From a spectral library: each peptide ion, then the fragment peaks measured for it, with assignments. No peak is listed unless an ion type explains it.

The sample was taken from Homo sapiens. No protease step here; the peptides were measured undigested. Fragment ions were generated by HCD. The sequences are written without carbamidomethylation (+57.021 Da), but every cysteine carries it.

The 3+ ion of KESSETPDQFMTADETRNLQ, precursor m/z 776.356
120.081=0.330 imm F,130.050=0.273 y(1)-NH3,147.077=0.744 y(1),561.255=0.298 b(5),
575.256=0.364 b(10)^2+,631.354=0.412 y(5),644.286=0.293 b(6)-H2O,662.298=0.657 b(6),
760.403=0.163 y(6),770.354=0.353 p-H2O^3+,875.422=0.480 y(7),946.457=0.484 y(8),
1002.438=0.330 b(9),1034.450=0.235 b(18)^2+,1047.504=0.600 y(9),1082.478=0.258 b(19)-NH3^2+,
1090.995=0.420 b(19)^2+,1091.493=1.000 b(19)^2+ M+1,1149.519=0.201 b(10),1280.543=0.228 b(11)
Estimated confidence: near certain, 99%

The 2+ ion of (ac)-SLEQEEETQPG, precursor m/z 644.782
173.093=1.000 y(2),212.103=0.019 internal-TQ-H2O,215.139=0.026 a(2),225.124=0.195 b(2)-H2O,
230.114=0.050 internal-TQ,240.098=0.037 internal-EQ-H2O,241.082=0.018 internal-EE-H2O,243.134=0.213 b(2),
258.109=0.109 internal-EQ,259.092=0.041 internal-EE,283.140=0.024 y(3)-H2O,284.124=0.033 y(3)-NH3,
301.151=0.020 y(3),341.146=0.025 internal-ETQ-H2O,359.157=0.028 internal-ETQ,369.141=0.028 internal-EQE-H2O,
370.125=0.032 internal-EEE-H2O,371.193=0.040 internal-LEQ,372.177=0.185 b(3),387.151=0.078 internal-EQE,
388.135=0.031 internal-EEE,482.225=0.026 b(4)-H2O,488.199=0.035 internal-EETQ,500.236=0.092 b(4),
516.194=0.055 internal-EQEE,601.284=0.019 a(5),611.268=0.025 b(5)-H2O,612.253=0.020 b(5)-NH3,
629.278=0.178 b(5),740.311=0.019 b(6)-H2O,758.321=0.115 b(6),887.364=0.038 b(7),
917.387=0.018 y(8),970.402=0.032 b(8)-H2O,988.414=0.051 b(8)
Estimated confidence: near certain, 99%

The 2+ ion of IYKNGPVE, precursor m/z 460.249
130.050=0.076 y(1)-H2O,136.076=0.299 imm Y,148.061=0.422 y(1),247.127=0.086 y(2),
249.160=0.702 a(2),277.155=0.260 b(2),328.673=0.040 b(6)-NH3^2+,337.188=0.068 b(6)^2+,
344.183=0.072 y(3),378.209=0.042 b(7)-NH3^2+,386.722=0.055 b(7)^2+,401.205=0.050 y(4),
403.706=0.039 y(7)^2+,515.247=0.091 y(5),625.332=0.046 y(6)-H2O,626.313=0.052 y(6)-NH3,
643.343=1.000 y(6),755.411=0.070 b(7)-NH3,772.436=0.140 b(7),806.407=0.969 y(7)
Estimated confidence: near certain, 99%

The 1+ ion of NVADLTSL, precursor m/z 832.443
186.124=0.237 a(2),214.119=0.533 b(2),219.134=0.061 y(2),285.156=0.223 b(3),
320.181=0.158 y(3),330.166=0.109 internal-DLT,383.157=0.096 b(4)-NH3,400.183=1.000 b(4),
401.204=0.299 internal-ADLT,485.273=0.275 a(5),496.240=0.159 b(5)-NH3,513.266=0.558 b(5),
530.282=0.056 y(5)-H2O,548.293=0.078 y(5),586.319=0.115 a(6),596.304=0.273 b(6)-H2O,
597.287=0.148 b(6)-NH3,601.321=0.066 y(6)-H2O,614.315=0.651 b(6),619.332=0.126 y(6),
683.337=0.310 b(7)-H2O,701.346=0.143 b(7),814.432=0.323 p-H2O,815.411=0.065 p-NH3
Estimated confidence: near certain, 99%